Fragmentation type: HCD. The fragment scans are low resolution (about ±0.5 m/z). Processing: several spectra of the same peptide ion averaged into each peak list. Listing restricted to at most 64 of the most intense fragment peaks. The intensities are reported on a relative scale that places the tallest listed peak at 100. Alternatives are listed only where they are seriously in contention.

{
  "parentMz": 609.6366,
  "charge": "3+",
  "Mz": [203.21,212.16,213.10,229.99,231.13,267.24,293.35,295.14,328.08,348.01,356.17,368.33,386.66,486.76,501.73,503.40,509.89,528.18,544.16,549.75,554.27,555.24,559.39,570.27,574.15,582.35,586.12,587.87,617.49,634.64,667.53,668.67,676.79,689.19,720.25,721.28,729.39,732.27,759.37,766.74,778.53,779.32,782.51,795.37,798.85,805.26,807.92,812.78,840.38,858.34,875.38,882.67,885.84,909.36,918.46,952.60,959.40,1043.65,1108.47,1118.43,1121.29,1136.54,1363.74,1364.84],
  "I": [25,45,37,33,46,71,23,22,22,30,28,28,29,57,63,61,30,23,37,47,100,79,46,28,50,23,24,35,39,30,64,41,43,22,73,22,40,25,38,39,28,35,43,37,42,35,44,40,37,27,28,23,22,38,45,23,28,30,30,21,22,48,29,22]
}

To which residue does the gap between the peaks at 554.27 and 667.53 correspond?
A residue mass of 113.08, that of leucine or isoleucine (L/I), matches the observed gap of 113.26.

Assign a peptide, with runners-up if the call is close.
#1 LVDITM(+15.99)TQNQITYDR (99%)

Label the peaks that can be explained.
b3 328.08, b7-18(2+) 386.66, y4 554.27, y9(2+) 570.27, y10-18(2+) or y10-17(2+) 634.64, y5 667.53, b6 689.19, y6-17 778.53, y6 795.37, y13(2+) 807.92, y7 909.36, b8 918.46

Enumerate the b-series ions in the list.
b3, b6 and b8.

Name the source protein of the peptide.
Arginine--tRNA ligase (argS, P11875), residues 231 to 245.